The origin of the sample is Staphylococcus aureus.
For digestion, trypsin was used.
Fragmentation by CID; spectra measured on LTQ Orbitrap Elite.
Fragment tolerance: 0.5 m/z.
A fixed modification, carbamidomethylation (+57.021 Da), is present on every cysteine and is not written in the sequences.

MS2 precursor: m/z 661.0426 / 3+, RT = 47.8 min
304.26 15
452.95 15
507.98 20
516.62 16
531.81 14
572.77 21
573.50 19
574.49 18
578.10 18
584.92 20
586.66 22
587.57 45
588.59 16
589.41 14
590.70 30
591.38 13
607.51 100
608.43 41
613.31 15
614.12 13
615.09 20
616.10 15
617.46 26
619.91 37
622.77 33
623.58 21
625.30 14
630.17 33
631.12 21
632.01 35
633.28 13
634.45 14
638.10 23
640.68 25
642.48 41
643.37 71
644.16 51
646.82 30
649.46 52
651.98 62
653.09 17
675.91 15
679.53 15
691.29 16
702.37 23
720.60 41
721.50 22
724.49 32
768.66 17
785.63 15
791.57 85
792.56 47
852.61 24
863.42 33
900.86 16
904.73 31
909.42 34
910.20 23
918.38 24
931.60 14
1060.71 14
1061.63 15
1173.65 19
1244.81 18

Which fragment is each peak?
607.51 y5
791.57 y7
792.56 y7 M+1
608.43 y5 M+1
720.60 y6
863.42 y15^2
904.73 y8
590.70 y10^2
852.61 b15-H2O^2
918.38 b16^2 or y16-H2O^2
721.50 y6 M+1
452.95 y8^2
304.26 y5^2

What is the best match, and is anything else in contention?
QKDTETVFQLALPHLIK
P(correct): 0.99
Lower-ranked matches: none

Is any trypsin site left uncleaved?
Missed cleavages: 1; C-terminal to K2.

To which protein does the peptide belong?
Glutamate--tRNA ligase (gltX, P67021), residues 331 to 347.

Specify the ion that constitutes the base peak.
The signal at m/z 607.51 corresponds to y5, namely the last 5 residues (PHLIK), charge 1+.